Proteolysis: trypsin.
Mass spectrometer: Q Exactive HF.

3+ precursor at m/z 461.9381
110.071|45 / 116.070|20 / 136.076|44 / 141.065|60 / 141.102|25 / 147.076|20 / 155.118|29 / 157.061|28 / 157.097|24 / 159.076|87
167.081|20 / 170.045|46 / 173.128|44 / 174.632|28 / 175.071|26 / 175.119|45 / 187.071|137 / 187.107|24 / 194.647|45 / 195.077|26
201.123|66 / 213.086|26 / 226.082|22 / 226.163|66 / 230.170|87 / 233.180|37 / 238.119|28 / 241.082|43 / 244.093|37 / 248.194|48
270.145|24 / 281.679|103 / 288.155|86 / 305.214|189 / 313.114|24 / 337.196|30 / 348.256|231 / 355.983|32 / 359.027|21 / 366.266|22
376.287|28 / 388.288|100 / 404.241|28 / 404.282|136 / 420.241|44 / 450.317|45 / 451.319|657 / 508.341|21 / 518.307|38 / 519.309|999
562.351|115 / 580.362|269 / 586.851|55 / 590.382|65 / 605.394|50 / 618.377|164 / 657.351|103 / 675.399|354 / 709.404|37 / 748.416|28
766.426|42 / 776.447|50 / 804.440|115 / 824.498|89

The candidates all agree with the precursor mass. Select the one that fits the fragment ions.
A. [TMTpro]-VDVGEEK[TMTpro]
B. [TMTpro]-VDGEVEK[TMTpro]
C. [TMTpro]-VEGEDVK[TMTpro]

The answer is A.

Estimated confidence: confident
Peak assignments: 451.319 (y1), 226.163 (y1^2+), 580.362 (y2), 709.404 (y3), 766.426 (y4), 404.282 (b1), 519.309 (b2), 618.377 (b3), 675.399 (b4), 804.440 (b5), 562.351 (y2-18), 281.679 (y2-18^2+), 748.416 (y4-18), 376.287 (a1), 590.382 (a3), 776.447 (a5), 157.097 (internal-VG), 159.076 (internal-GE-28), 187.071 (internal-GE), 305.214 (whole tag)